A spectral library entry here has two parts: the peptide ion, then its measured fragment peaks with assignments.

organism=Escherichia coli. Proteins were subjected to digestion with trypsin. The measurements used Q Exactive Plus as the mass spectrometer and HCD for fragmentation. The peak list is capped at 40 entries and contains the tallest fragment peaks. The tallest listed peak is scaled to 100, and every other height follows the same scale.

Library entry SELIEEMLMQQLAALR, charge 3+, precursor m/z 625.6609
• 430.277 → 100 [y4]
• 543.361 → 79 [y5]
• 217.082 → 76 [b2]
• 671.419 → 70 [y6]
• 799.479 → 64 [y7]
• 330.166 → 52 [b3]
• 359.240 → 41 [y3]
• 189.087 → 39 [a2]
• 930.516 → 38 [y8]
• 175.119 → 33 [y1]
• 832.378 → 23 [b7]
• 288.202 → 20 [y2]
• 782.453 → 19 [y7-NH3]
• 390.134 → 17 [internal EEM]
• 945.458 → 17 [b8]
• 391.236 → 16
• 1043.592 → 16
• 243.134 → 15 [internal EL]
• 443.248 → 14 [b4]
• 701.338 → 14 [b6]
• 260.107 → 14 [internal MQ]
• 217.137 → 13 [internal ML-CO]
• 259.091 → 13 [internal EE]
• 199.181 → 12
• 372.178 → 12 [internal IEE]
• 814.371 → 11 [b7-H2O]
• 503.218 → 11 [internal IEEM]
• 215.139 → 10 [internal EL-CO]
• 245.132 → 10 [internal ML]
• 516.316 → 9
• 913.495 → 9 [y8-NH3]
• 388.165 → 8 [internal MQQ]
• 683.327 → 8 [b6-H2O]
• 197.128 → 8
• 654.402 → 8
• 136.075 → 8
• 356.163 → 7
• 372.123 → 7 [internal EEM-H2O]
• 417.248 → 7
• 257.124 → 7 [internal QQ]
Conf.: secure

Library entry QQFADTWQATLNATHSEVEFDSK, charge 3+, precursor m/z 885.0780
• 234.145 → 100 [y2]
• 387.166 → 99 [b3-NH3]
• 240.098 → 88 [b2-NH3]
• 879.076 → 78 [precursor-H2O³⁺]
• 1199.051 → 47 [y21²⁺]
• 239.114 → 45 [b2-H2O]
• 1125.516 → 44 [y20²⁺]
• 674.279 → 42 [b6-NH3]
• 1363.610 → 42 [y12]
• 257.124 → 41 [b2]
• 496.239 → 36 [y4]
• 981.956 → 36 [y17²⁺]
• 1202.534 → 36
• 824.897 → 36 [y15²⁺]
• 1089.997 → 34 [y19²⁺]
• 458.203 → 33 [b4-NH3]
• 1032.480 → 31 [y18²⁺]
• 334.141 → 31 [internal FAD]
• 867.517 → 31
• 1077.476 → 29 [y9]
• 1081.489 → 29 [y19-NH3²⁺]
• 789.379 → 29 [y14²⁺]
• 1178.524 → 28 [y10]
• 625.280 → 28 [y5]
• 1201.520 → 26 [b21-H2O²⁺]
• 699.406 → 25
• 359.172 → 24
• 1577.737 → 24 [y14]
• 873.399 → 22
• 349.173 → 22 [y3]
• 875.915 → 22
• 1249.579 → 21 [y11]
• 940.434 → 21 [y8]
• 1648.765 → 21 [y15]
• 240.135 → 20
• 572.249 → 20 [b5-H2O]
• 889.428 → 18
• 1476.698 → 18 [y13]
• 738.850 → 18 [y13²⁺]
• 724.348 → 17 [y6]
Conf.: secure

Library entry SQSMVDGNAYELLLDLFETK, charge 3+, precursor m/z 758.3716
• 136.076 → 100 [immonium Y]
• 865.467 → 79 [y7]
• 752.383 → 77 [y6]
• 978.549 → 49 [y8]
• 216.098 → 47 [b2]
• 248.161 → 43 [y2]
• 637.356 → 37 [y5]
• 524.272 → 34 [y4]
• 890.366 → 28 [b9]
• 359.193 → 28 [y3-H2O]
• 1091.638 → 27 [y9]
• 377.204 → 25 [y3]
• 199.181 → 22 [internal LL-CO]
• 1220.679 → 22 [y10]
• 1182.468 → 21 [b11]
• 342.203 → 19 [internal LLD]
• 147.113 → 18 [y1]
• 293.113 → 17 [internal YE]
• 105.066 → 17
• 303.131 → 16 [b3]
• 120.081 → 16 [immonium F]
• 181.061 → 15
• 129.102 → 15 [y1-H2O]
• 533.242 → 13 [b5]
• 229.118 → 13 [internal LD]
• 285.119 → 13 [b3-H2O]
• 873.339 → 13 [b9-NH3]
• 872.355 → 12 [b9-H2O]
• 219.080 → 12 [internal SM]
• 416.161 → 12 [b4-H2O]
• 227.176 → 10 [internal LL]
• 287.100 → 10 [internal DGN]
• 1295.545 → 9
• 1165.435 → 9
• 505.233 → 9 [internal DLFE]
• 819.326 → 8 [b8]
• 648.271 → 8 [b6]
• 802.296 → 8 [b8-NH3]
• 119.050 → 8
• 277.119 → 8 [internal FE]
Conf.: secure

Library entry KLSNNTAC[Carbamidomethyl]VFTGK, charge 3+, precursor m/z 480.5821
• 86.097 → 100 [immonium L/I]
• 129.102 → 80 [y1-H2O]
• 131.082 → 75
• 159.077 → 63
• 603.372 → 60
• 84.081 → 59 [immonium K-NH3]
• 72.081 → 48 [immonium V]
• 147.113 → 48 [y1]
• 452.250 → 35 [y4]
• 74.061 → 34 [y1²⁺]
• 320.674 → 32 [b6-H2O²⁺]
• 200.103 → 29
• 711.352 → 26 [y6]
• 305.182 → 26 [y3]
• 204.135 → 25 [y2]
• 130.087 → 24 [y1-NH3]
• 490.286 → 24
• 133.043 → 23 [immonium C(cam)]
• 217.137 → 23
• 212.103 → 21
• 731.425 → 21
• 120.081 → 20 [immonium F]
• 70.066 → 19
• 366.195 → 19
• 247.143 → 19
• 219.150 → 19
• 101.071 → 18
• 87.056 → 18 [immonium N]
• 361.246 → 17
• 113.071 → 17
• 802.466 → 17
• 551.317 → 17 [y5]
• 84.045 → 17
• 714.415 → 17
• 232.112 → 16
• 357.215 → 15
• 110.072 → 14
• 513.304 → 13
• 141.066 → 13
• 83.061 → 12
Conf.: secure